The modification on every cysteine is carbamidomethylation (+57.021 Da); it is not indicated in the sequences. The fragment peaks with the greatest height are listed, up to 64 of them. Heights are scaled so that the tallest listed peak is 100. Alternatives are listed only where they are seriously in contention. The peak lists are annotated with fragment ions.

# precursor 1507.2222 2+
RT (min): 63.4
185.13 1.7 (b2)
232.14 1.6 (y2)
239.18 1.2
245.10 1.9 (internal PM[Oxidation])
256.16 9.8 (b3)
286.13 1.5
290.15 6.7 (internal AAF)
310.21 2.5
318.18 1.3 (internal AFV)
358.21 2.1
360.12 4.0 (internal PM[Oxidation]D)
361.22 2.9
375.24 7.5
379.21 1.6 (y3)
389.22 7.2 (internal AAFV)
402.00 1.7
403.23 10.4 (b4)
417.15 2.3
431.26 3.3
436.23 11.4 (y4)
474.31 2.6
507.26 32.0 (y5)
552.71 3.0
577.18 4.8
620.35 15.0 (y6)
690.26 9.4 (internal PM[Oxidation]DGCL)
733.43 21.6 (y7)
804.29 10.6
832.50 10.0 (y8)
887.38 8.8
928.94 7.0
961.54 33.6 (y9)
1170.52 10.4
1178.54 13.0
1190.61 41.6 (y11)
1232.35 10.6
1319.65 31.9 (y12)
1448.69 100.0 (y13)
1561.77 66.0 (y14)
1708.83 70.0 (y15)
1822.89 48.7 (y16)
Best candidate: IAAFVPM[Oxidation]DGCLNFIEENDEVLIAGFGR
Chance of being right: 99%
PTMs: oxidation on M7
Molecular formula: C134H205N33O42S2
Precursor error: -2.1 ppm
Matched intensity: 85%
Order not fixed by the main ion series: I1-A2, V5-L11, N17-D18, G26-R27

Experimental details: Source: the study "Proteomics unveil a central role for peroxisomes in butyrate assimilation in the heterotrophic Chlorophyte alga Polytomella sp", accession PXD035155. Taxonomy: Polytomella sp. SAG 198.80. Recorded for this sample: strain: SAG 198.80; material: cells; medium: HAP medium with acetate (1 gC/L); time: exponential growth phase. Proteins were digested with trypsin. Data were collected on Q Exactive HF.